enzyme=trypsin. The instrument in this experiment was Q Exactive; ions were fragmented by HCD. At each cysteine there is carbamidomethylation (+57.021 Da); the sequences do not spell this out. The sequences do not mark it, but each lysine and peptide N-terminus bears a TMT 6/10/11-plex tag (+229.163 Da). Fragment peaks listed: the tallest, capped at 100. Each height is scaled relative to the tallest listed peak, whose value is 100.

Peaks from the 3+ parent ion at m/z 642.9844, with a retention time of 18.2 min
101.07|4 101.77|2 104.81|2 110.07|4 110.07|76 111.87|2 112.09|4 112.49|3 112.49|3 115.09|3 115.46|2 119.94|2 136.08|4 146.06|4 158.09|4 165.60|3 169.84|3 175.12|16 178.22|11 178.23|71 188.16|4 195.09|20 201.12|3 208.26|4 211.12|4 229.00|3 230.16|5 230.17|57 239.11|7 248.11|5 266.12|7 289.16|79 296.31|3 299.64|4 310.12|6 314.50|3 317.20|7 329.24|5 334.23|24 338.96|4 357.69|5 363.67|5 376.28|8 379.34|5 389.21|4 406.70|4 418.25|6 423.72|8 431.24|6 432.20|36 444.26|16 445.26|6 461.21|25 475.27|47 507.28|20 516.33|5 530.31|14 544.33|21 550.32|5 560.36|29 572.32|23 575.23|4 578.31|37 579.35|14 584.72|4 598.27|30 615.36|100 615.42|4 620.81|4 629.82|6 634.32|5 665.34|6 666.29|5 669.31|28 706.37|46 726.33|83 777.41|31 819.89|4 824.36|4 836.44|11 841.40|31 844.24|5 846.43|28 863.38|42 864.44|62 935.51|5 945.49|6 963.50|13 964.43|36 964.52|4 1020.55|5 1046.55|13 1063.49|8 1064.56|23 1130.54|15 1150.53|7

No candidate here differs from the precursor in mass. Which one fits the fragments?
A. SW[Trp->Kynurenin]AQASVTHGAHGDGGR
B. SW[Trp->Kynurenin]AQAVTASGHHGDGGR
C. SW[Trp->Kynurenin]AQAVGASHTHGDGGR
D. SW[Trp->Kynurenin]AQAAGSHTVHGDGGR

A. The b and y ion matches total 24 for A, 13 for B, 13 for C and 13 for D.

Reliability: probable
Identified fragments: 101.07 = Imm-Q, 110.07 = Imm-H, 112.09 = Imm-R-17, 158.09 = y1-17, 175.12 = y1, 195.09 = int(HG), 201.12 = int(VT), 211.12 = int(TH-28), 230.17 = whole tag, 239.11 = int(TH), 266.12 = int(HGA), 289.16 = y3, 299.64 = y6^2+, 310.12 = int(HGD), 317.20 = b1, 363.67 = y8^2+, 432.20 = y9^2+, 461.21 = y5, 507.28 = b2, 550.32 = a3, 578.31 = b3, 598.27 = y6, 629.82 = b10^2+, 665.34 = b11^2+, 669.31 = y7, 706.37 = b4, 726.33 = y8, 777.41 = b5, 819.89 = b14^2+, 836.44 = a6, 846.43 = b6-18, 863.38 = y9, 864.44 = b6, 935.51 = a7, 945.49 = b7-18, 963.50 = b7, 964.43 = y10, 1046.55 = b8-18, 1063.49 = y11, 1064.56 = b8, 1150.53 = y12